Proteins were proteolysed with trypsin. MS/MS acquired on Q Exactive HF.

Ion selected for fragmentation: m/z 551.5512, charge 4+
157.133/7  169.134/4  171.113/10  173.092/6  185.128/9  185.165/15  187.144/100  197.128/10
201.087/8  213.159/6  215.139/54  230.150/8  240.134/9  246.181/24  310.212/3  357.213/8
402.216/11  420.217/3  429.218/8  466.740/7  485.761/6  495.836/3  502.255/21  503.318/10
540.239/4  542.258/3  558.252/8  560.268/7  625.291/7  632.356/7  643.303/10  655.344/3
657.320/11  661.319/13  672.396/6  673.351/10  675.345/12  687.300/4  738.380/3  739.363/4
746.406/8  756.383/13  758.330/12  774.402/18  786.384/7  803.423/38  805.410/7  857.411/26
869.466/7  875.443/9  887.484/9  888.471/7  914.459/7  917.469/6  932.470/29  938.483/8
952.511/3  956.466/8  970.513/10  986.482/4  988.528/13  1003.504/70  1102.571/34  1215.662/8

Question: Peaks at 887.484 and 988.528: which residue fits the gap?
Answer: The distance between the peaks is 101.044, which fits the residue mass of threonine (T), 101.048.

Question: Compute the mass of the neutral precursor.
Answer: Taking the proton mass 1.00728 off the m/z and then multiplying by 4 gives 2202.176 Da.

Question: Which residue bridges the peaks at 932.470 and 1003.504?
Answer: A residue mass of 71.037, that of alanine (A), matches the observed gap of 71.034.

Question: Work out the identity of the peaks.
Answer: 246.18 y2, 503.32 y4, 632.36 y5, 746.41 y6, 803.42 y7, 402.22 y7++, 932.47 y8, 466.74 y8++, 1003.50 y9, 502.26 y9++, 1102.57 y10, 1215.66 y11, 938.48 y17++, 215.14 b2, 672.40 b6, 887.48 b8, 988.53 b9, 357.21 y3-H2O, 914.46 y8-H2O, 986.48 y9-NH3, 197.13 b2-H2O, 310.21 b3-H2O, 869.47 b8-H2O, 970.51 b9-H2O, 485.76 b9-H2O++, 187.14 a2, 171.11 internal VA, 173.09 internal AE-CO, 185.17 internal IV-CO, 201.09 internal AE, 213.16 internal IV, 230.15 internal TK

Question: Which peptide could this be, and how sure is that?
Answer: ITITKDNTTIVAEGNEKEVK, probability 99%

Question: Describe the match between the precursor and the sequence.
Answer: Referenced to the computed m/z of 551.5509, the error is +0.6 ppm.

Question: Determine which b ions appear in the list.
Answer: b2, b6, b8 and b9.